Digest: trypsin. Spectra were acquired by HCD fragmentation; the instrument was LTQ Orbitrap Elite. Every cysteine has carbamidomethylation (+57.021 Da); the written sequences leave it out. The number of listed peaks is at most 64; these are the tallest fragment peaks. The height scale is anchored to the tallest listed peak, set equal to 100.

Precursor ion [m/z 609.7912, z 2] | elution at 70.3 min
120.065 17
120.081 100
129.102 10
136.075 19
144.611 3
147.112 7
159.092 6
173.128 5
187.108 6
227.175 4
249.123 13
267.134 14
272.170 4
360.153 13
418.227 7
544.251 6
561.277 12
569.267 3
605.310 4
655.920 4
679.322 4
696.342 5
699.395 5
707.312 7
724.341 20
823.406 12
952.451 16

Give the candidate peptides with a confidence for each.
KGNFNYVEFT - very strong, 99%

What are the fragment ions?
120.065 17 y1
120.081 100 imm(F)
129.102 10 unknown
136.075 19 imm(Y)
144.611 3 unknown
147.112 7 unknown
159.092 6 unknown
173.128 5 unknown
187.108 6 unknown
227.175 4 unknown
249.123 13 y2-H2O
267.134 14 y2
272.170 4 a3
360.153 13 unknown
418.227 7 unknown
544.251 6 b5-NH3
561.277 12 b5
569.267 3 unknown
605.310 4 unknown
655.920 4 unknown
679.322 4 unknown
696.342 5 a6
699.395 5 unknown
707.312 7 b6-NH3
724.341 20 b6
823.406 12 b7
952.451 16 b8